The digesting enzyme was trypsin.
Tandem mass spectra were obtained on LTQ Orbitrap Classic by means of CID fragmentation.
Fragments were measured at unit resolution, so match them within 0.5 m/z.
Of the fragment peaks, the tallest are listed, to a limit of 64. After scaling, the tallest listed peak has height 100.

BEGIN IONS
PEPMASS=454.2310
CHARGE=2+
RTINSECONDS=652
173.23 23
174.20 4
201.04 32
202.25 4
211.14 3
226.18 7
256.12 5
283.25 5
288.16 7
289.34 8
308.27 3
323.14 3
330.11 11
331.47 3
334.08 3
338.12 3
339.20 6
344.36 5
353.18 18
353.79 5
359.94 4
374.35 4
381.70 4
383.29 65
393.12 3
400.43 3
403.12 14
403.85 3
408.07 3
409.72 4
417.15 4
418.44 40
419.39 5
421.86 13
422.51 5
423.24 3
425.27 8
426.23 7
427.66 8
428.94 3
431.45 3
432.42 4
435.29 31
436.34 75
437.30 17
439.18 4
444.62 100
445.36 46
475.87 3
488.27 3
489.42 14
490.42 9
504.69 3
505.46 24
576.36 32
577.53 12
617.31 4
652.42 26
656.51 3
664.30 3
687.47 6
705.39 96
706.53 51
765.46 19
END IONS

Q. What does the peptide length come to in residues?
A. It has 9 residues.

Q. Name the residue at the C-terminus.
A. Lysine (K)

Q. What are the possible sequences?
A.
1. AALM(ox)SPSSK | almost certain, 98%

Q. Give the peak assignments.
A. 383.29 (y7 2+) | 445.36 (precursor-H2O 2+) | 418.44 (y4) | 652.42 (y6) | 505.46 (y5) | 765.46 (y7) | 403.12 (b4) | 419.39 (y4 isotope) | 656.51 (b7-H2O) | 400.43 (y4-H2O)

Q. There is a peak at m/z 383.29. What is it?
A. m/z 383.29: y7 2+, the last 7 residues (LMSPSSK), charge 2+.

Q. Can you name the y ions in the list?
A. y4, y5, y6 and y7.